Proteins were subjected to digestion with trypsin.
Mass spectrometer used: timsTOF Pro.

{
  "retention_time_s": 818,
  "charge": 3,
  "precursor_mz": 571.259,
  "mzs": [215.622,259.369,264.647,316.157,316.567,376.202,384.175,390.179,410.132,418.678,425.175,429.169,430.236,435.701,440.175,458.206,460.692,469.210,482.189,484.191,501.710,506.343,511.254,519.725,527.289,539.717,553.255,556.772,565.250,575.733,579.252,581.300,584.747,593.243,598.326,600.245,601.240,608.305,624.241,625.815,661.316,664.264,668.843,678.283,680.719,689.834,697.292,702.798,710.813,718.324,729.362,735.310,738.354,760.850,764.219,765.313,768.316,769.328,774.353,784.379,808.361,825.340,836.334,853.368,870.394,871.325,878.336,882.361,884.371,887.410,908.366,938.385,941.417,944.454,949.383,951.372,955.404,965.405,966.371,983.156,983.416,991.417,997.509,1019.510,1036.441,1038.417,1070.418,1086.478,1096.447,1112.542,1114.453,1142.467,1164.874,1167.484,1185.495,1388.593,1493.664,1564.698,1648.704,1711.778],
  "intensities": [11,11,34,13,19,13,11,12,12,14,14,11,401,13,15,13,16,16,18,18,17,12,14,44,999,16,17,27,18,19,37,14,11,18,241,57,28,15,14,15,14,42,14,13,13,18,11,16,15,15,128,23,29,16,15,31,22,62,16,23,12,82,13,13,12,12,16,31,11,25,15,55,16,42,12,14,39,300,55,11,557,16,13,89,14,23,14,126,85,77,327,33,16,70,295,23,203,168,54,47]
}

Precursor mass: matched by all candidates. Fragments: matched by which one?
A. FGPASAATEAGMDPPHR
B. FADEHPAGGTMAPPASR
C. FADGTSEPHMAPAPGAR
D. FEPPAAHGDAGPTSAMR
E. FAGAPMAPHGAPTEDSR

Choose B, FADEHPAGGTMAPPASR. Match counts for b and y ions: 2 for A, 21 for B, 6 for C, 2 for D and 4 for E.

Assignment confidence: 0.99
Fragment matches: y4 430.236 | y4++ 215.622 | y5 527.289 | y6 598.326 | y7 729.362 | y10 944.454 | y12 1112.542 | y12++ 556.772 | y14++ 689.834 | y15 1493.664 | y16 1564.698 | b5 600.245 | b6 697.292 | b7 768.316 | b8 825.340 | b9 882.361 | b10 983.416 | b11 1114.453 | b12 1185.495 | b12++ 593.243 | b16++ 769.328 | y3-NH3 316.157 | y6-NH3 581.300 | y9-NH3 870.394 | y9-NH3++ 435.701 | y16-NH3++ 774.353 | b10-H2O 965.405 | b11-H2O 1096.447 | b12-H2O 1167.484 | precursor-H2O+++ 565.250 | precursor 1711.778